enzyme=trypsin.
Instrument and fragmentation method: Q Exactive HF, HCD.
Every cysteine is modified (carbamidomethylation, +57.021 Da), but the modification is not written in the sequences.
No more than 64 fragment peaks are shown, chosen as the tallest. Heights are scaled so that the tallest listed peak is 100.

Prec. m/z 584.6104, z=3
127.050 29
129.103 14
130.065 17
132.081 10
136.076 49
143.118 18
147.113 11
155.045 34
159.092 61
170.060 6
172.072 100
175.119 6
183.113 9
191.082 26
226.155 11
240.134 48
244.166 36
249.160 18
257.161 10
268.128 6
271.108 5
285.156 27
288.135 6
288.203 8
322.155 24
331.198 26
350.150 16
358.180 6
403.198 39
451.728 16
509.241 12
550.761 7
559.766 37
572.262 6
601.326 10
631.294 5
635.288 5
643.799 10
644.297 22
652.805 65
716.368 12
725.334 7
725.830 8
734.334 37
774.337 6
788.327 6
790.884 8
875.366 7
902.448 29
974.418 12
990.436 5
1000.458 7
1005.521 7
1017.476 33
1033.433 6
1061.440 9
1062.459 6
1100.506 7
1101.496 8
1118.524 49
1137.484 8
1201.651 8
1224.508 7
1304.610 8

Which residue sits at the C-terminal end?
K = lysine.

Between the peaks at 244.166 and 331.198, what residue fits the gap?
The residue matching the gap of 87.032 is serine (S), residue mass 87.032.

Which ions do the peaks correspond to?
147.113 -> y1, 244.166 -> y2, 331.198 -> y3, 716.368 -> y6, 902.448 -> y7, 451.728 -> y7(2+), 1017.476 -> y8, 509.241 -> y8(2+), 1118.524 -> y9, 559.766 -> y9(2+), 1304.610 -> y10, 652.805 -> y10(2+), 734.334 -> y11(2+), 790.884 -> y12(2+), 172.072 -> b2, 285.156 -> b3, 129.103 -> y1-H2O, 226.155 -> y2-H2O, 1000.458 -> y8-NH3, 1100.506 -> y9-H2O, 1101.496 -> y9-NH3, 550.761 -> y9-H2O(2+), 643.799 -> y10-H2O(2+), 644.297 -> y10-NH3(2+), 725.334 -> y11-H2O(2+), 725.830 -> y11-NH3(2+), 155.045 -> b2-NH3, 268.128 -> b3-NH3, 257.161 -> a3, 288.135 -> internal WT, 322.155 -> internal YW-CO, 350.150 -> internal YW, 572.262 -> internal DWNR, 136.076 -> immonium Y, 159.092 -> immonium W

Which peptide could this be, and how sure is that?
* GNLYWTDWNRDSPK, secure, 99%

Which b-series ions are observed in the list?
b2 and b3.